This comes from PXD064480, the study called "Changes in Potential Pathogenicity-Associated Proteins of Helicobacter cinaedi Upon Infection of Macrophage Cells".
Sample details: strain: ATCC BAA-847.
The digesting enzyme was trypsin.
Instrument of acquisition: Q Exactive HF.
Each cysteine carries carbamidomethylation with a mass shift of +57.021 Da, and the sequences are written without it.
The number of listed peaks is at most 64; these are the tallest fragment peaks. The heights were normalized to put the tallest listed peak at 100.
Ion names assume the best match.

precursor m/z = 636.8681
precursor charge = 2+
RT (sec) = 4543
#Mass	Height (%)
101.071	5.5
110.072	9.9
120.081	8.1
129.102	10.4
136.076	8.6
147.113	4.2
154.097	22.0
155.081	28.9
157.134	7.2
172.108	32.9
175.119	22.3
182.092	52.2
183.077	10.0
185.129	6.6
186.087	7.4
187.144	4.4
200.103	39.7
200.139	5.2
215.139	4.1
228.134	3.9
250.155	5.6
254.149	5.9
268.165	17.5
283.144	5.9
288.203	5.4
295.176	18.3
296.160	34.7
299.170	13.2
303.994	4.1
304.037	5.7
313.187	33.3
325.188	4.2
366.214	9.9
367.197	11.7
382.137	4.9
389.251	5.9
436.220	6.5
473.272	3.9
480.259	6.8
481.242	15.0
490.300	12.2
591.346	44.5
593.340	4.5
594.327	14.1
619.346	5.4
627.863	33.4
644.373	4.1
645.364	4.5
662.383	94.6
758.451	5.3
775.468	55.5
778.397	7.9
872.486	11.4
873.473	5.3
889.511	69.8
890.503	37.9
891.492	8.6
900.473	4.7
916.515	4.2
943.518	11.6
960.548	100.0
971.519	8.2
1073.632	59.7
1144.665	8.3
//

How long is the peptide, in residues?
It contains 12 residues.

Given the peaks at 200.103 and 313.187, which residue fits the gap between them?
With a residue mass of 113.084, leucine or isoleucine (L/I) matches the gap of 113.084.

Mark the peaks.
m/z 175.119: y1+
m/z 288.203: y2+
m/z 389.251: y3+
m/z 490.300: y4+
m/z 591.346: y5+
m/z 662.383: y6+
m/z 775.468: y7+
m/z 889.511: y8+
m/z 960.548: y9+
m/z 1073.632: y10+
m/z 1144.665: y11+
m/z 200.103: b2+
m/z 313.187: b3+
m/z 473.272: y4-NH3+
m/z 644.373: y6-H2O+
m/z 872.486: y8-NH3+
m/z 943.518: y9-NH3+
m/z 182.092: b2-H2O+
m/z 183.077: b2-NH3+
m/z 295.176: b3-H2O+
m/z 296.160: b3-NH3+
m/z 366.214: b4-H2O+
m/z 367.197: b4-NH3+
m/z 480.259: b5-H2O+
m/z 481.242: b5-NH3+
m/z 593.340: b6-H2O+
m/z 594.327: b6-NH3+
m/z 101.071: a1+
m/z 172.108: a2+
m/z 627.863: parent-H2O++
m/z 157.134: internal-AI-CO
m/z 185.129: internal-AI
m/z 186.087: internal-AN
m/z 187.144: internal-TL-CO
m/z 200.139: internal-NL-CO
m/z 215.139: internal-TL
m/z 228.134: internal-NL
m/z 299.170: internal-IAN

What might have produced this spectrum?
QAIANLATTTLR - 99%